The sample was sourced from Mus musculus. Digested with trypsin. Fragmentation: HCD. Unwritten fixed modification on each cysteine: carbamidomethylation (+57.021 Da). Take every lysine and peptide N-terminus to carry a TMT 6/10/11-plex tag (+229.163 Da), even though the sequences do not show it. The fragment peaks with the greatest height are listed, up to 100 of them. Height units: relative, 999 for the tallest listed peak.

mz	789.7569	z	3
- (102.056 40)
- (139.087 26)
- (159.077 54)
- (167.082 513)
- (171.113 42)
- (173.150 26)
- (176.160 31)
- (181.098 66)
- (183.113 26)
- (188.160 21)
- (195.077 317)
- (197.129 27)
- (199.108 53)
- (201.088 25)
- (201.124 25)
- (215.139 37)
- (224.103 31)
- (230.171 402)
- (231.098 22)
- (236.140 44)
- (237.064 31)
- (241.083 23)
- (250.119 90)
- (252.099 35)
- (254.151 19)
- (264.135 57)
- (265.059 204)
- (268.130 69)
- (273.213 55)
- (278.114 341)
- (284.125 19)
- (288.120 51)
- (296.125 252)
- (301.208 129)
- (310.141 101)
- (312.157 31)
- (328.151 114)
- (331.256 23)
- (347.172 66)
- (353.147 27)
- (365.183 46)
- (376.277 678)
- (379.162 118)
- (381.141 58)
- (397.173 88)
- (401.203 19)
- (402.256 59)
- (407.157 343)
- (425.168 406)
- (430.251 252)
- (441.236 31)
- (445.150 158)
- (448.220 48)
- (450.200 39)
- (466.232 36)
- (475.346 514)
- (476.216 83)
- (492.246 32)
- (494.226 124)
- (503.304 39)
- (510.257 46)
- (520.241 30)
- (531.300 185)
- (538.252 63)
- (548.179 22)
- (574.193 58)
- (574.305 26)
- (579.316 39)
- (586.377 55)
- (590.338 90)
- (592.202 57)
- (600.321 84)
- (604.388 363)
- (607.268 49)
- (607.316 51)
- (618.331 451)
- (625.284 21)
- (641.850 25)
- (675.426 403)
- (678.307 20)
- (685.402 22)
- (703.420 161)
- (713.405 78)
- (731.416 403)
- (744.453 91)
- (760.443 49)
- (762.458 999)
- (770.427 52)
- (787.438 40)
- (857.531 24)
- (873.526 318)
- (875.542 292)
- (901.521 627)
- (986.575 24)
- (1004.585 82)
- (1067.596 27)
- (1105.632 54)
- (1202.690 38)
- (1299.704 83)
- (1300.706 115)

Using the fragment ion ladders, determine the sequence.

Precursor (3+) at m/z 789.7569: neutral mass 2366.249 Da.

Reading the y ions from the C-terminus, with water plus a proton (19.018) as the start:
y1 376.277: +357.259 = K(+229.16)
y2 475.346: +99.069 = V
y3 604.388: +129.042 = E
y4 675.426: +71.038 = A
y5 762.458: +87.032 = S
y6 875.542: +113.084 = L/I
y7 1004.585: +129.043 = E
y8 1105.632: +101.047 = T
y9 1202.690: +97.058 = P
Delta mass, final y ion to intact peptide (MH+): 1164.57 = a gap that this step does not resolve

In the b series, reading runs from the N-terminus and begins at a proton (1.007):
b1 301.208: +300.201 = A with the terminal +229.16
b2 430.251: +129.043 = E
b3 531.300: +101.049 = T
b4 618.331: +87.031 = S
b5 731.416: +113.085 = L/I
b7 901.521: +170.105 = maybe A + V, or G + L/I; order not shown

Given the precursor mass, the b ion at 901.521 and the y ion at 1202.690 break bonds that are 264.05 apart: a gap that this step does not resolve

Reading, N- to C-terminus: AETSL{170.105}{264.05}PTELSAEVK (unresolved stretches are given as masses). Any L could be I.

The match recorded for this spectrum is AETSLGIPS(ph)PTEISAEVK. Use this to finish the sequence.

170.105: GI, 170.106 by calculation
264.05: PS(ph), 264.051 by calculation
Calculated mass 2366.239 Da; observed 2366.249 Da.

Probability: 0.99
Peak identities: 762.458: y5, 376.277: y1, 901.521: b7, 475.346: y2, 618.331: b4, 675.426: y4, 731.416: b5, 230.171: whole tag, 604.388: y3, 873.526: a7, 875.542: y6, 430.251: b2, 265.059: int. PS(ph), 531.300: b3, 703.420: a5, 301.208: b1, 328.151: int. PTE, 310.141: int. PTE-18, 744.453: y5-18, 590.338: a4, 600.321: b4-18, 1004.585: y7, 713.405: b5-18, 181.098: int. PT-18, 402.256: a2, 592.202: int. PS(ph)PTE, 586.377: y3-18, 273.213: a1, 1105.632: y8, 159.077: int. SA, 199.108: int. PT, 770.427: b6-18, 288.120: int. SAE, 171.113: int. LG, 102.056: imm. E, 503.304: a3, 1202.690: y9, 441.236: int. PTEI, 237.064: int. PS(ph)-28, 1067.596: b9-98, 183.113: int. SL-18, 201.124: int. SL, 201.088: int. AE, 986.575: y7-18, 857.531: y6-18, 231.098: int. ET, 401.203: int. EISA